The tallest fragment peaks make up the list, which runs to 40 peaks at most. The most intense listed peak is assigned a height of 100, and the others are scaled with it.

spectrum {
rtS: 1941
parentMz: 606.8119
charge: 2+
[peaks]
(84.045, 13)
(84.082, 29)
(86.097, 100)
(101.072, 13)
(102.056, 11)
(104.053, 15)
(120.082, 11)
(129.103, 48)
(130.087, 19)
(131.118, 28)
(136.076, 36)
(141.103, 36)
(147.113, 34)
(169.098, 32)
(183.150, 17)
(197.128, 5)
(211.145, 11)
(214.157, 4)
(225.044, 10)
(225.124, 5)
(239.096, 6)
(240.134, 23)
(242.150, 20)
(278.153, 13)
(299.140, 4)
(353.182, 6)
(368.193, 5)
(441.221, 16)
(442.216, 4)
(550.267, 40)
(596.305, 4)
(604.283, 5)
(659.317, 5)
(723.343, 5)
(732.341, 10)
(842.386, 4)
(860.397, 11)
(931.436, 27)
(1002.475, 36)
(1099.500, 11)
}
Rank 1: LPAAQQYYMK [confident]
PTMs: none
Elemental formula: C56H85N13O15S
Calculated mass: 1211.6009 Da
Matched intensity: 81%
From protein: Counting factor associated protein D (cfaD, Q54TR1)
Organism: Dictyostelium discoideum
Order not fixed by the main ion series: none
Peak assignments: 84.05 (Q-NH3 immonium), 84.08 (K-NH3 immonium), 86.10 (L/I immonium), 101.07 (Q immonium), 104.05 (M immonium), 129.10 (y1-H2O+), 130.09 (y1-NH3+), 136.08 (Y immonium), 141.10 (int(PA-CO)), 147.11 (y1+), 169.10 (int(PA)), 183.15 (a2+), 211.15 (b2+), 240.13 (int(PAA)), 278.15 (y2+), 368.19 (int(PAAQ)), 441.22 (y3+), 550.27 (y9++), 604.28 (y4+), 659.32 (int(PAAQQY)), 732.34 (y5+), 860.40 (y6+), 931.44 (y7+), 1002.48 (y8+)

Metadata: organism=Dictyostelium discoideum. Digest: trypsin. Instrument used: Q Exactive. Fragmentation used: HCD.